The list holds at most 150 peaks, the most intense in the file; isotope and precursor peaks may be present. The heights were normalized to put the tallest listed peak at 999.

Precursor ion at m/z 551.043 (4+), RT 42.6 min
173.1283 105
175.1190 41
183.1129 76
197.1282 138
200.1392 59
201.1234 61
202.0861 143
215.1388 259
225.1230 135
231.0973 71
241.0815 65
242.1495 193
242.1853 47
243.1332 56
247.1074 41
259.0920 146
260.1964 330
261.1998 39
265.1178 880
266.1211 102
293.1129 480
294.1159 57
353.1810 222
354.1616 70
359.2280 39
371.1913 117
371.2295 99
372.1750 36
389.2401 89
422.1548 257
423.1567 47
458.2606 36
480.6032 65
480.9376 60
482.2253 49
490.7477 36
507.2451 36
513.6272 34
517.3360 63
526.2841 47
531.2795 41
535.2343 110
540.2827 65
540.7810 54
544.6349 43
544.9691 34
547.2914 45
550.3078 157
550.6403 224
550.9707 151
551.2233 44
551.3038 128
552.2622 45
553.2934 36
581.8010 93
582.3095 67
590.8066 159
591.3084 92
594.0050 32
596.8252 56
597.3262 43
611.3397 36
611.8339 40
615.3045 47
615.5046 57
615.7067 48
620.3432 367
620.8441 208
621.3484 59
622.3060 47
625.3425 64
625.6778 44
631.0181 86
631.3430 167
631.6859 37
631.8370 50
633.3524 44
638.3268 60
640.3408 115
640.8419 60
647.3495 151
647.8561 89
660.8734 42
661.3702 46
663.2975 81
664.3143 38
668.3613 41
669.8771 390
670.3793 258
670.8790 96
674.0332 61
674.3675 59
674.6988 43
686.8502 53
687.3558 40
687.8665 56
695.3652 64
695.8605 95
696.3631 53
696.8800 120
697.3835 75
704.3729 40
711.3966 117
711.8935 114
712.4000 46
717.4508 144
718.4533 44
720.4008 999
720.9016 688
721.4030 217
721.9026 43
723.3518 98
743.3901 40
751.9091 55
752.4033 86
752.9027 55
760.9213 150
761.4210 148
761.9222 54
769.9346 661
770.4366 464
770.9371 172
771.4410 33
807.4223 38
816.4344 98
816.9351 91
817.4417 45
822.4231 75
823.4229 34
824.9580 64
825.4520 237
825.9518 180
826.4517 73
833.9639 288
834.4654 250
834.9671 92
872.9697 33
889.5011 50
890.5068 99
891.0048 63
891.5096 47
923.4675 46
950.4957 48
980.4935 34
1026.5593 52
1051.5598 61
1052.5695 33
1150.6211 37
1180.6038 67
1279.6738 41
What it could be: {"YEELQVTVGRHGDSLKEIK": "almost certain, 99%"}
PTMs: none
Calculated mass: 2200.1488 Da
Share of listed intensity explained: 67%
Measured neutral mass: 2200.143 Da
Peak identities: VT-CO internal 173.1283; VT-H2O internal 183.1129; VT internal 201.1234; EL-CO internal 215.1388; EL-H2O internal 225.1230; EE-CO internal 231.0973; EE-H2O internal 241.0815; LQ internal 242.1495; y2-H2O+ 242.1853; EL internal 243.1332; EE internal 259.0920; y2+ 260.1964; y2+ isotope 261.1998; a2+ 265.1178; a2+ isotope 266.1211; b2+ 293.1129; b2+ isotope 294.1159; ELQ-H2O internal 353.1810; y6++ 359.2280; ELQ internal 371.1913; y3-H2O+ 371.2295; EEL internal 372.1750; y3+ 389.2401; b3+ 422.1548; b3+ isotope 423.1567; SLKE internal 458.2606; y13+++ 480.6032; y13+++ isotope 480.9376; a4+ 507.2451; y14+++ 513.6272; y4+ 517.3360; b4+ 535.2343; y16+++ 594.0050; y11-H2O++ 611.3397; y11-NH3++ 611.8339; y11++ 620.3432; y11++ isotope 620.8441; y11++ 2nd isotope 621.3484; y12-H2O++ 660.8734; y12-NH3++ 661.3702; b5+ 663.2975; y12++ 669.8771; y12++ isotope 670.3793; y12++ 2nd isotope 670.8790; y13-H2O++ 711.3966; y13-H2O++ isotope 711.8935; y13-H2O++ 2nd isotope 712.4000; y6+ 717.4508; y6+ isotope 718.4533; y13++ 720.4008; y13++ isotope 720.9016; y13++ 2nd isotope 721.4030; y13++ 3rd isotope 721.9026; y14++ 769.9346; y14++ isotope 770.4366; y14++ 2nd isotope 770.9371; y14++ 3rd isotope 771.4410; y15-H2O++ 824.9580; y15-NH3++ 825.4520; y15-NH3++ isotope 825.9518; y15-NH3++ 2nd isotope 826.4517; y15++ 833.9639; y15++ isotope 834.4654; y15++ 2nd isotope 834.9671; y8+ 889.5011; y16++ 890.5068; y16++ isotope 891.0048; y16++ 2nd isotope 891.5096; y9+ 1026.5593

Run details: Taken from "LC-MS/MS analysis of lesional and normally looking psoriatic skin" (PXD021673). The sample analysed here came from Homo sapiens. Recorded for this sample: material: healthy skin; clinical group: healthy volunteer. The proteins were cleaved with trypsin. The instrument in this experiment was Q Exactive; ions were fragmented by HCD.